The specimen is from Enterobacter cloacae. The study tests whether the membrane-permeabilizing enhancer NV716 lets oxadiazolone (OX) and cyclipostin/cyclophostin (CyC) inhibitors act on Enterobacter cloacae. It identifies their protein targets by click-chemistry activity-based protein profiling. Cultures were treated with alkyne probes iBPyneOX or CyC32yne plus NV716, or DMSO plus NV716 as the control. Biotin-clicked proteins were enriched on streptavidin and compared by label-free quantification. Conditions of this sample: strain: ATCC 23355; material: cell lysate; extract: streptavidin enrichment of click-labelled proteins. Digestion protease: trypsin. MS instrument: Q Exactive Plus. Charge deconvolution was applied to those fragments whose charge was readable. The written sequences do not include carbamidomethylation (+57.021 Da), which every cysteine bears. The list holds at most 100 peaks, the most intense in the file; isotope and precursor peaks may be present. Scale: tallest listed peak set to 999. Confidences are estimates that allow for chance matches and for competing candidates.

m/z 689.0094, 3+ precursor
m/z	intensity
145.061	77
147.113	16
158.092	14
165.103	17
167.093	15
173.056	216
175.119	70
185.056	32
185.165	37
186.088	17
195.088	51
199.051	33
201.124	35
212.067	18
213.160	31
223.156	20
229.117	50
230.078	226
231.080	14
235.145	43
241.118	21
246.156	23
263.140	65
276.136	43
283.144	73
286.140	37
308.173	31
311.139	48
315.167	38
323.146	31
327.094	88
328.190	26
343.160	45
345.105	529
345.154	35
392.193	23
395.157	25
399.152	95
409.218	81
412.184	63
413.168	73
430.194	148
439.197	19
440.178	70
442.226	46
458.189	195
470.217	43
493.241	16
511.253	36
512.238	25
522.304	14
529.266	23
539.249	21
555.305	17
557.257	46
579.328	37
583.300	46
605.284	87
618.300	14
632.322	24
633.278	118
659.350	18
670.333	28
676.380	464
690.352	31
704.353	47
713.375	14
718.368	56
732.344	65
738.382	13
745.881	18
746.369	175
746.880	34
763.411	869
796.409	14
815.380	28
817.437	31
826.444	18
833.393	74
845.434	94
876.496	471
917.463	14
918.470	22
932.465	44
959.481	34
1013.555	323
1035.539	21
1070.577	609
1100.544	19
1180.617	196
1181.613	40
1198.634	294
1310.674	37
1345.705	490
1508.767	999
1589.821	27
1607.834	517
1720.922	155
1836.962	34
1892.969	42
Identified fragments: 175.119 = y1 +R | 246.156 = y2 +A | 409.218 = y3 +Y | 522.304 = y4 +I | 579.328 = y5 +G | 676.380 = y6 +P | 763.411 = y7 +S | 876.496 = y8 +I | 1013.555 = y9 +H | 1070.577 = y10 +G | 1198.634 = y11 +Q | 1345.705 = y12 +F | 1508.767 = y13 +Y | 1607.834 = y14 +V | 1720.922 = y15 +L | 918.470 = y16^2 +D | 1892.969 = y17 +G | 173.056 = b2 +DG | 230.078 = b3 +G | 345.105 = b4 +D | 458.189 = b5 +L | 557.257 = b6 +V | 158.092 = y1-NH3 | 392.193 = y3-NH3 | 659.350 = y6-NH3 | 1180.617 = y11-H2O | 745.881 = y13-H2O^2 | 746.369 = y13-NH3^2 | 1589.821 = y14-H2O | 212.067 = b3-H2O | 327.094 = b4-H2O | 440.178 = b5-H2O | 539.249 = b6-H2O | 145.061 = a2 | 430.194 = a5 | 529.266 = a6 | 167.093 = internal-GH-CO | 185.165 = internal-LV-CO | 186.088 = internal-QG | 195.088 = internal-GH | 201.124 = internal-IS | 213.160 = internal-LV | 229.117 = internal-DL | 235.145 = internal-VY-CO | 263.140 = internal-VY | 276.136 = internal-FQ | 283.144 = internal-YF-CO | 286.140 = internal-GDL | 308.173 = internal-GHI | 311.139 = internal-YF | 323.146 = internal-QGH | 328.190 = internal-DLV | 343.160 = internal-GGDL | 439.197 = internal-YFQ | 470.217 = internal-FQGH | 231.080 = b3 13C | 1181.613 = y11-H2O 13C
Best hit: DGGDLVYFQGHISPGIYAR
Confidence: 99%
Also possible: none found
Error: -0.1 ppm
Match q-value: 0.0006
Observed mass: 2064.006 Da
Order taken from the database: D1-G2